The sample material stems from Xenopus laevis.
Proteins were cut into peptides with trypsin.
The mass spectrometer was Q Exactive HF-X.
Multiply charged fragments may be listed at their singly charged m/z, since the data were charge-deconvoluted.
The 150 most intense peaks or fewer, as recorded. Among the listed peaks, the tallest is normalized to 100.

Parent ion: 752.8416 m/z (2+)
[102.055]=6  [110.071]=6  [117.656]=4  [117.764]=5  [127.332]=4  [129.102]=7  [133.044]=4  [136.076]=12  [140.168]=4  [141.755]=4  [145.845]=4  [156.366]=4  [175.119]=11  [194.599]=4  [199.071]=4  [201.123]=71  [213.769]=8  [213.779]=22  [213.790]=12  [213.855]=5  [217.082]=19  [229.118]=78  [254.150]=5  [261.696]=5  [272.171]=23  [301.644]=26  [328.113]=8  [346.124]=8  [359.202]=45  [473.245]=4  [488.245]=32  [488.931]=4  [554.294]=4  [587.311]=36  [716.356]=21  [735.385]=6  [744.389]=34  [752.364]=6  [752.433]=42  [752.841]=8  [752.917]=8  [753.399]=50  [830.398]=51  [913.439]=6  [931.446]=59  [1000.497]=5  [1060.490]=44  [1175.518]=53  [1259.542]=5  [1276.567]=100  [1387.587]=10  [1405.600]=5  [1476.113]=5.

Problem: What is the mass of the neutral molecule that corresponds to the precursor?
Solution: M = (m/z − 1.00728) × 2 = 1503.669 Da.

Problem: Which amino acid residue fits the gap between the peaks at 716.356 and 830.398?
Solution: That is a gap of 114.042, so it matches asparagine (N) (residue mass 114.043).

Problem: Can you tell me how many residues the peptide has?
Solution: A total of 13 residues.

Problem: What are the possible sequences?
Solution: VETDETNEVESPR (99%)

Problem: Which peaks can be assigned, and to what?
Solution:
175.119,y1+
272.171,y2+
359.202,y3+
488.245,y4+
587.311,y5+
716.356,y6+
830.398,y7+
931.446,y8+
1060.490,y9+
1175.518,y10+
1276.567,y11+
1405.600,y12+
229.118,b2+
913.439,y8-H2O+
1259.542,y11-NH3+
1387.587,y12-H2O+
201.123,a2+
752.841,precursor++
199.071,internal-TD-H2O
217.082,internal-TD
328.113,internal-ETD-H2O
346.124,internal-ETD
102.055,imm. E

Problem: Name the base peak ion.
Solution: The m/z 1276.567 peak is y11+, meaning the last 11 residues (TDETNEVESPR), charge 1+.